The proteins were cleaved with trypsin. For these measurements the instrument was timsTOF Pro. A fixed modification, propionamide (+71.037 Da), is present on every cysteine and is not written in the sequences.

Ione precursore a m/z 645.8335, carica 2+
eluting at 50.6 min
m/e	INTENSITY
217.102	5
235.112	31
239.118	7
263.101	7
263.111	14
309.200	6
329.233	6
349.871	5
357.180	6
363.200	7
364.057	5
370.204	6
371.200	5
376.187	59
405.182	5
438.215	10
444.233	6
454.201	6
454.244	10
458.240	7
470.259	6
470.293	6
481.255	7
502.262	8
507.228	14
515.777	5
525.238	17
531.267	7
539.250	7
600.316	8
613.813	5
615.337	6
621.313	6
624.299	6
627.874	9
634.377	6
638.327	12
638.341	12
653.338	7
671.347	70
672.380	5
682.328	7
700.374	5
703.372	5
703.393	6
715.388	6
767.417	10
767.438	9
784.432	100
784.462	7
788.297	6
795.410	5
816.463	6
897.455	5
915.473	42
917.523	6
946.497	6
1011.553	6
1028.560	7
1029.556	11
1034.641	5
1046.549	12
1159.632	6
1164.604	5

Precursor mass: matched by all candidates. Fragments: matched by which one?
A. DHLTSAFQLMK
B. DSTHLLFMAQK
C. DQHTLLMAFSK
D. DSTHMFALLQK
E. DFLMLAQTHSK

E fits best. The b and y ions that match come to 0 for A, 0 for B, 0 for C, 0 for D and 10 for E.

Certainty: 99%
Peak assignments: b2 263.101, y3 371.200, b3 376.187, y4-H2O 454.244, y8 2+ 458.240, b4 507.228, y5 600.316, y6-H2O 653.338, y6 671.347, y7 784.432, y8-H2O 897.455, y8 915.473, y9 1028.560